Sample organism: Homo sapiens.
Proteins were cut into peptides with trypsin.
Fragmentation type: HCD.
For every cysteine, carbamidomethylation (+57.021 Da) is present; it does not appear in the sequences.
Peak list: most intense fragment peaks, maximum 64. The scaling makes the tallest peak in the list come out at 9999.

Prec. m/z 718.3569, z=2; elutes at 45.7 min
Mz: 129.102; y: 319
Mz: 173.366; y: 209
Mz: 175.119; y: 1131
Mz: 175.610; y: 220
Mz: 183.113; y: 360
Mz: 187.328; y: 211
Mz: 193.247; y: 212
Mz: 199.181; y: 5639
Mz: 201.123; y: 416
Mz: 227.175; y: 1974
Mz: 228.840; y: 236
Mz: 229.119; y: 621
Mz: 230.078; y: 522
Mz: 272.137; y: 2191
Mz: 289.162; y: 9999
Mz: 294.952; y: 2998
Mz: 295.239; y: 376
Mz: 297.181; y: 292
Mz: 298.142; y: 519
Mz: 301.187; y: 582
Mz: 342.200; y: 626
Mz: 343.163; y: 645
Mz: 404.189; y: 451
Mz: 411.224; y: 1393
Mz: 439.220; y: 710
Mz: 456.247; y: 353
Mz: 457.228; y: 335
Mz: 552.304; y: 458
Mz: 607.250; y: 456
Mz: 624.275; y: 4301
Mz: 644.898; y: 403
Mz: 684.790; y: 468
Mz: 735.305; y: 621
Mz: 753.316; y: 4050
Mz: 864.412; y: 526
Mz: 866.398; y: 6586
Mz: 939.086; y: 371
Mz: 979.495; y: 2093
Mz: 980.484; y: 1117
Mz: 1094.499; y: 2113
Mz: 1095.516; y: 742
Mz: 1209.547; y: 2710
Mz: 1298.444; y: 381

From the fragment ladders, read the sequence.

Taking the precursor at m/z 718.3569 with its charge of 2+, we get a neutral mass of 1434.699 Da.

The y ladder begins at 19.018 (water plus a proton) and is read from the C-terminus:
y1 175.119: +156.101 = R
y2 289.162: +114.043 = N
y3 404.189: +115.027 = D
y5 624.275: +220.086 = maybe G + Y; order not shown
y6 753.316: +129.041 = E
y7 866.398: +113.082 = L/I
y8 979.495: +113.097 = L/I
y10 1209.547: +230.052 = a gap consistent with D + D
From: last y ion; to: whole peptide (MH+); difference: 226.16 = a gap consistent with L/I + L/I

b ions: N-terminus first, starting mass one proton (1.007):
b2 227.175: +226.168 = a gap consistent with L/I + L/I
b3 342.200: +115.025 = D
b4 457.228: +115.028 = a gap consistent with D

The steps fix <gap 226.168>D<gap 115.028>LLE<gap 220.086>DNR, where a mass stands for residues that they leave open. L stands for leucine or isoleucine, which have the same mass.

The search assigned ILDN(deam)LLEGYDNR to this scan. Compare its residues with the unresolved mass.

IL accounts for the 226.168 gap (calc. 226.168).
N(deam) accounts for the 115.028 gap (calc. 115.027).
GY accounts for the 220.086 gap (calc. 220.085).
Total: 1434.699 Da calculated, 1434.699 Da from the precursor.

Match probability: 99%
Marked peaks: 175.119 [y1], 289.162 [y2], 404.189 [y3], 624.275 [y5], 753.316 [y6], 866.398 [y7], 979.495 [y8], 1094.499 [y9], 1209.547 [y10], 227.175 [b2], 342.200 [b3], 457.228 [b4], 272.137 [y2-NH3], 607.250 [y5-NH3], 735.305 [y6-H2O], 439.220 [b4-H2O], 552.304 [b5-H2O], 199.181 [a2], 201.123 [internal LD-CO], 229.119 [internal LD], 230.078 [internal DN]